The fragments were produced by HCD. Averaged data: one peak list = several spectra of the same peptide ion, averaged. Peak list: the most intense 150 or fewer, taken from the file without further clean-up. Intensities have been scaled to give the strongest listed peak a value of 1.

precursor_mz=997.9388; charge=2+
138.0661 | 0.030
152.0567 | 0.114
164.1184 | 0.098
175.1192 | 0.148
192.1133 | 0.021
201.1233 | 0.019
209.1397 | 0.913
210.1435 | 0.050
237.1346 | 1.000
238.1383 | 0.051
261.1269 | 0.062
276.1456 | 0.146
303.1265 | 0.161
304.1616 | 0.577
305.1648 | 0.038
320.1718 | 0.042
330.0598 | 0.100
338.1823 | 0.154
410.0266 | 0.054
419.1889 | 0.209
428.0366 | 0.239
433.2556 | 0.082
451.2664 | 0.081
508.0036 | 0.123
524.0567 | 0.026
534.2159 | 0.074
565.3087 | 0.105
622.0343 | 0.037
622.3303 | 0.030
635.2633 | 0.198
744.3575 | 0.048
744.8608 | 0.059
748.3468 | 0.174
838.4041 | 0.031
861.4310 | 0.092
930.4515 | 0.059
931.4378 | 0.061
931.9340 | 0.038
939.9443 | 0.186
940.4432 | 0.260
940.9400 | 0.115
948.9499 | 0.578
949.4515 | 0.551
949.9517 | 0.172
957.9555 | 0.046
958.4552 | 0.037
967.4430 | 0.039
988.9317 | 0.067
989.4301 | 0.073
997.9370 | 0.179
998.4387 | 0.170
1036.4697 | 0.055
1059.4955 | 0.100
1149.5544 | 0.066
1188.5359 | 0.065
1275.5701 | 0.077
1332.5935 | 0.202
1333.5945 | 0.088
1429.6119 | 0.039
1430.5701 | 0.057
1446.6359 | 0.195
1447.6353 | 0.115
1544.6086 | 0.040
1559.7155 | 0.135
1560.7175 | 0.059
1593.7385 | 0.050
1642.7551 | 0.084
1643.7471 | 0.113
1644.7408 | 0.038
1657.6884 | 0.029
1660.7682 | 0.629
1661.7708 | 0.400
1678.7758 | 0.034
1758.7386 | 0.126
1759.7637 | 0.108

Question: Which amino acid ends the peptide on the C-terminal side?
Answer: Arginine (R).

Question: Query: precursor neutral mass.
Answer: 1993.863 Da, where the mass equals 2 times (m/z − 1.00728).

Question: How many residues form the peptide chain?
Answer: The peptide has 17 residues.

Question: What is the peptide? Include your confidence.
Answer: HVTLNGSEES[+79.9663]IITDDER, probability 99%

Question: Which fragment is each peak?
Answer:
175.1192	y1
304.1616	y2
419.1889	y3
534.2159	y4
635.2633	y5
748.3468	y6
861.4310	y7
1430.5701	y12
1544.6086	y13
1657.6884	y14
1758.7386	y15
237.1346	b2
338.1823	b3
451.2664	b4
565.3087	b5
622.3303	b6
838.4041	b8
967.4430	b9
930.4515	y8-H3PO4
1059.4955	y9-H3PO4
1188.5359	y10-H3PO4
1275.5701	y11-H3PO4
1332.5935	y12-H3PO4
1446.6359	y13-H3PO4
1660.7682	y15-H3PO4
320.1718	b3-H2O
433.2556	b4-H2O
1036.4697	b10-H3PO4
1149.5544	b11-H3PO4
1593.7385	b15-H3PO4
209.1397	a2
948.9499	prec-H3PO4 2+
988.9317	prec-H2O 2+
997.9370	prec 2+
201.1233	int. VT
210.1435	a2 M+1
238.1383	b2 M+1
305.1648	y2 M+1
949.4515	prec-H3PO4 2+ M+1
949.9517	prec-H3PO4 2+ M+2
989.4301	prec-H2O 2+ M+1
998.4387	prec 2+ M+1
1333.5945	y12-H3PO4 M+1
1447.6353	y13-H3PO4 M+1
1661.7708	y15-H3PO4 M+1
1759.7637	y15 M+1